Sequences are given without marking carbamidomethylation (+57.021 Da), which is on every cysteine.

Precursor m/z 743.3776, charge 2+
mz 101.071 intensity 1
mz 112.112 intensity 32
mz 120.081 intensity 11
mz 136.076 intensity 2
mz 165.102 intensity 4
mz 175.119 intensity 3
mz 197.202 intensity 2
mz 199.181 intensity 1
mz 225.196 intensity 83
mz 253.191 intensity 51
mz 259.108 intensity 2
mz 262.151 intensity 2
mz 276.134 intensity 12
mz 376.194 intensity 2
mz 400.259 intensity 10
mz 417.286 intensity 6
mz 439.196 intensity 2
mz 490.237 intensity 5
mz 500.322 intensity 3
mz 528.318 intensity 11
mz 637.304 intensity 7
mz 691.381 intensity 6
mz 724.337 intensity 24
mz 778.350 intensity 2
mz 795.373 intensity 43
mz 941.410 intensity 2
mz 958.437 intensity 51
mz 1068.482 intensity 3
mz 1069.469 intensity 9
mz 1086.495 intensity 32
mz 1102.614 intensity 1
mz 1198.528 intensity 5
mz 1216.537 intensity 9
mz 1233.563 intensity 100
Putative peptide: [Delta:H(2)C(2)]-LIFQYASFNNSR
Reliability: fairly confident, 85%
Theoretical neutral mass: 1484.7412 Da
Matched intensity: 96%
Bond coverage: 10 of 11
Observed mass: 1484.741 Da
Stretches of unproven order: L1-I2
Interpreted peaks: 101.071 [immonium Q] | 112.112 [a1] | 120.081 [immonium F] | 136.076 [immonium Y] | 175.119 [y1] | 225.196 [a2] | 253.191 [b2] | 262.151 [y2] | 276.134 [internal FQ] | 376.194 [y3] | 400.259 [b3] | 439.196 [internal FQY] | 490.237 [y4] | 500.322 [a4] | 528.318 [b4] | 637.304 [y5] | 691.381 [b5] | 724.337 [y6] | 778.350 [y7-NH3] | 795.373 [y7] | 941.410 [y8-NH3] | 958.437 [y8] | 1068.482 [y9-H2O] | 1069.469 [y9-NH3] | 1086.495 [y9] | 1216.537 [y10-NH3] | 1233.563 [y10]

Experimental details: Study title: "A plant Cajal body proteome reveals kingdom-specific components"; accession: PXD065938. Species: Nicotiana benthamiana. Conditions of this sample: material: leaf nuclear fractions and isolated Cajal bodies; extract: fluorescence-activated sorted nuclei and particles, crosslink reversed; method: label-free, Orbitrap Exploris 480, top20 HCD; pooled peak list. The proteins underwent trypsin digestion. These are deconvoluted peaks, so an ion of higher charge, the precursor included, can appear at its 1+ m/z.